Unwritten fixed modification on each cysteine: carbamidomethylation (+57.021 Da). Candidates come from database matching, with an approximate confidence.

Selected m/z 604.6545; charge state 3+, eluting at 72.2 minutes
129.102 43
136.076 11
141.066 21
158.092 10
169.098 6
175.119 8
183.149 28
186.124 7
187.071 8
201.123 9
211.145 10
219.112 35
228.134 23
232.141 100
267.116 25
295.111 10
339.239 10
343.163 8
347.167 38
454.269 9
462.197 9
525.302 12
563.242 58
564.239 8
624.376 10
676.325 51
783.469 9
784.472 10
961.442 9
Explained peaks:
* 232.14 = y2
* 563.24 = y5
* 676.33 = y6
* 347.17 = y3
* 183.15 = internal-PL-CO
* 228.13 = internal-LN
* 525.30 = internal-PLKDA
* 339.24 = internal-PLK
* 624.38 = internal-PLKDAV
* 211.15 = internal-PL
* 158.09 = y1-NH3
* 454.27 = internal-PLKD
* 462.20 = y4
* 343.16 = internal-DLN
* 175.12 = y1
* 187.07 = b2
Proposed sequence: ADLNVPLKDAVITDDGR
Est. probability: 99%
Modified residues: none | Formula: C77H130N22O28 | Monoisotopic mass: 1810.9425 Da | Matched intensity: 66% | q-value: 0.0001 | Neutral mass: 1810.942 Da | Stretches of unproven order: A1-D2, L3-V11

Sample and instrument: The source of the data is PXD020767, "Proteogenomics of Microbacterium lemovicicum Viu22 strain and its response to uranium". The sample was taken from Microbacterium sp. LEw-1055. Sample details: strain: Viu22. Digestion enzyme: trypsin. The experiment used Q Exactive HF as its mass spectrometer.